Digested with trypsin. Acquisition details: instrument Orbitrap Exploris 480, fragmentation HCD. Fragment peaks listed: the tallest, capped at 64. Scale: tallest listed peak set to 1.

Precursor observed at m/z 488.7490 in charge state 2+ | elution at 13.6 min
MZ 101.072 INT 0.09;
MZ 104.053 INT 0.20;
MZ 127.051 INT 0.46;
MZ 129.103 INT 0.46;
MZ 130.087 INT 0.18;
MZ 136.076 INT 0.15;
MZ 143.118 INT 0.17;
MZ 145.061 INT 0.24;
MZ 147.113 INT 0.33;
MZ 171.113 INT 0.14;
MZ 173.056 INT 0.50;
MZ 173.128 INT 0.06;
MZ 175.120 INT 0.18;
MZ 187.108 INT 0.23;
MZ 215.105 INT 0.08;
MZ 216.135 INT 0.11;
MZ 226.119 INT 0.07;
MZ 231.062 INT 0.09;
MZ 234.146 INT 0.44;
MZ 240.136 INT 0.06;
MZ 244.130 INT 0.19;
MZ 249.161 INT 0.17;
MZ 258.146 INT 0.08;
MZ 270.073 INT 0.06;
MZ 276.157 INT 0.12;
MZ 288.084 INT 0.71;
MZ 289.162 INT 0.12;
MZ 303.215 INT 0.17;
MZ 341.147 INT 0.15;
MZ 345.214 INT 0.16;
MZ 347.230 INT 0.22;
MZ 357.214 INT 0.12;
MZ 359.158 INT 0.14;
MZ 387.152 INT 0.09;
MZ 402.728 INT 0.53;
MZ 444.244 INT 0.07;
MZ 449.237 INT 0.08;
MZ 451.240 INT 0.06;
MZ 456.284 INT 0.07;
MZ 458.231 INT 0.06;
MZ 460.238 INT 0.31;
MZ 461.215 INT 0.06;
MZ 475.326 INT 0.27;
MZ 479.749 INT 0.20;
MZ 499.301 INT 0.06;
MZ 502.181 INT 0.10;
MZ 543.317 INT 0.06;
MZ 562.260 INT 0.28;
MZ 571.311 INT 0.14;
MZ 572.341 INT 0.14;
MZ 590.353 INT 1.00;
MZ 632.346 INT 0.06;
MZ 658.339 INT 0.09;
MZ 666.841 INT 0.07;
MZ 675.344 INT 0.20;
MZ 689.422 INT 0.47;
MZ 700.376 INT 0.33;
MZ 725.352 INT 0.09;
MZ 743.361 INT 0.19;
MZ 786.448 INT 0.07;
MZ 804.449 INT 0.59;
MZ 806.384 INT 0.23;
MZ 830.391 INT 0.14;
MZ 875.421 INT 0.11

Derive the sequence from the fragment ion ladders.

The neutral mass is 975.483 Da for the 2+ precursor at m/z 488.7490.

Series: y; read from: C-terminus; start: water plus a proton (19.018):
y1 147.113: +128.095 = K
y2 234.146: +87.033 = S
y3 347.230: +113.084 = L/I
y4 475.326: +128.096 = K
y5 590.353: +115.027 = D
y6 689.422: +99.069 = V
y7 804.449: +115.027 = D
Whole peptide (MH+) minus the last y ion: 172.04 = maybe D + G; order not shown

b ladder as read from the N-terminus, with a proton (1.007) as the base:
b2 173.056: +172.049 = maybe D + G; order not shown
b3 288.084: +115.028 = D
b4 387.152: +99.068 = V
b5 502.181: +115.029 = D
b7 743.361: +241.180 = maybe K + L/I; order not shown
b8 830.391: +87.030 = S
From the end of the b ladder to the whole peptide (MH+, less water): 128.09 = K

These steps get as far as <gap 172.049>DVDKLSK, leaving the gaps open. I and L are not distinguished.

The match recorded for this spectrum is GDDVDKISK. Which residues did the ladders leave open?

GD weighs 172.048, for the gap of 172.049.
Whole peptide: calculated 975.487 Da, measured 975.483.

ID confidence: high
Ions assigned: 129.103: y1-18, 130.087: y1-17, 145.061: a2, 147.113: y1, 173.056: b2, 187.108: internal DV-28, 215.105: internal DV, 216.135: y2-18, 231.062: internal DD, 234.146: y2, 244.130: internal DK, 270.073: b3-18, 288.084: b3, 345.214: y6^2, 347.230: y3, 357.214: internal DKI, 359.158: a4, 387.152: b4, 402.728: y7^2, 444.244: internal DKIS, 451.240: y8-18^2, 456.284: internal VDKI, 460.238: y8^2, 475.326: y4, 479.749: precursor-18^2, 502.181: b5, 572.341: y5-18, 590.353: y5, 689.422: y6, 725.352: b7-18, 743.361: b7, 804.449: y7, 830.391: b8